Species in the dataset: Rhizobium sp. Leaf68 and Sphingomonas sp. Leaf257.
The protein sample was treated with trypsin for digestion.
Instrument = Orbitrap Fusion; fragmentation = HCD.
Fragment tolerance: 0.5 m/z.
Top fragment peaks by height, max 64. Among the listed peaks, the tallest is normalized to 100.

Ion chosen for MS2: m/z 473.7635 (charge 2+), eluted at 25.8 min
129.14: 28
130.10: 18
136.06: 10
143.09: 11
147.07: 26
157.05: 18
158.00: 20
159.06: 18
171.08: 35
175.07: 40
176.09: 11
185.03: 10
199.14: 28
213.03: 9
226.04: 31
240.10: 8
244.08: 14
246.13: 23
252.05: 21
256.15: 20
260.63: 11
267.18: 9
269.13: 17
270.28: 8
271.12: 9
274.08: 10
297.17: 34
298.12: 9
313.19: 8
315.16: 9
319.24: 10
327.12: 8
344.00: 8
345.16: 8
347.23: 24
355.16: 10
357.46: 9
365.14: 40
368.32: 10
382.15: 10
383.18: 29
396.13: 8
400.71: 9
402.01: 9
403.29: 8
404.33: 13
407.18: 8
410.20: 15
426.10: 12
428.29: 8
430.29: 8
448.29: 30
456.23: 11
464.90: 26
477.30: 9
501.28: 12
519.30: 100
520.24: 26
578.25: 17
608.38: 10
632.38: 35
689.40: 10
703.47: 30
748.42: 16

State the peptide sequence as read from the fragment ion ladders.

At charge 2+, a precursor m/z of 473.7635 gives a neutral mass of 945.512 Da.

y series (read from the C-terminus; start 19.018, water plus a proton):
y1 147.07: +128.05 = K/Q
y2 246.13: +99.06 = V
y3 347.23: +101.10 = T
y4 448.29: +101.06 = T
y5 519.30: +71.01 = A
y6 632.38: +113.08 = L/I
y7 703.47: +71.09 = A
Last y -> MH+ (whole peptide): 243.05 = a gap (could be D + K/Q, or E + N, or G + W, or R + S, in either order)

b ions, from the N-terminus, starting at a proton (1.007):
b2 244.08: +243.07 = a gap (could be D + K/Q, or E + N, or G + W, or R + S, in either order)
b3 315.16: +71.08 = A
b4 428.29: +113.13 = L/I

Combined: <243.07>ALATTV(K/Q). These steps give only the mass of each gap. I and L are not distinguished.

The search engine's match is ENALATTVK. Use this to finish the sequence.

243.07: EN, 243.086 by calculation
Calculated mass 945.513 Da; observed 945.512 Da.

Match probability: 99%
Ion assignments:
- 519.30: y5
- 632.38: y6
- 297.17: b3-H2O
- 226.04: b2-H2O
- 448.29: y4
- 703.47: y7
- 129.14: y1-H2O
- 464.90: prec-H2O^2
- 147.07: y1
- 520.24: y5 13C
- 347.23: y3
- 246.13: y2
- 410.20: b4-H2O
- 244.08: b2
- 501.28: y5-H2O
- 315.16: b3
- 428.29: b4
- 430.29: y4-H2O